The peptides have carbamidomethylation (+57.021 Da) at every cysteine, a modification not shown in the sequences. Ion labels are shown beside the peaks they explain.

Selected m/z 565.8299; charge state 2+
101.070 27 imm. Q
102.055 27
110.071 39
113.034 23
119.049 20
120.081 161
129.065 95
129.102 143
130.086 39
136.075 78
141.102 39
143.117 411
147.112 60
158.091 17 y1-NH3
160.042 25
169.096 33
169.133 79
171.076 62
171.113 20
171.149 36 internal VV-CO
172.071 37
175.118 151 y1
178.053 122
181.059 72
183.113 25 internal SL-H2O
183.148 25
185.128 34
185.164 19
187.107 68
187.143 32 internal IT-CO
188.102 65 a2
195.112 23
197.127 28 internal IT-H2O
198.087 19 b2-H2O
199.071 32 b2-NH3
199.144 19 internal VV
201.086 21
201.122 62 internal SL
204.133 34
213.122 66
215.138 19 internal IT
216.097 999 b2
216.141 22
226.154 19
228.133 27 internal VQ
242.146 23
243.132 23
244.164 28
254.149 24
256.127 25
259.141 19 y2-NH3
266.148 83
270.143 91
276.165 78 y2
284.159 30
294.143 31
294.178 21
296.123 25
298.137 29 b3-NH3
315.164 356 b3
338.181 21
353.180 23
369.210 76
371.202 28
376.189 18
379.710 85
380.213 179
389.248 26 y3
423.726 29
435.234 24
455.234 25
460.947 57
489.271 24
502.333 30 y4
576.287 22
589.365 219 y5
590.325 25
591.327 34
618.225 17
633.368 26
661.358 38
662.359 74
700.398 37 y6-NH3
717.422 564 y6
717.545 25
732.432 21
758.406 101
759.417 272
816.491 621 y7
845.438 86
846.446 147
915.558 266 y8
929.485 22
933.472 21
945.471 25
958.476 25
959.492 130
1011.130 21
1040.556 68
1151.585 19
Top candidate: TNVVQSLITR [confident, 99%]
Mods: none | Monoisotopic mass: 1129.6455 Da | Matched intensity: 48% | Protein's organism: Dictyostelium discoideum | Order taken from the database: T1-N2

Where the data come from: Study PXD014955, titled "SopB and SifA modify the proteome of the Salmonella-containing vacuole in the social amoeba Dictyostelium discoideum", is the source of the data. Species in the dataset: Dictyostelium discoideum and Salmonella enterica subsp. enterica serovar Typhimurium str. 14028S. Sample details: fraction: gel slice 4. Enzymatic digestion was performed using trypsin. How were the spectra acquired? On Q Exactive, using HCD.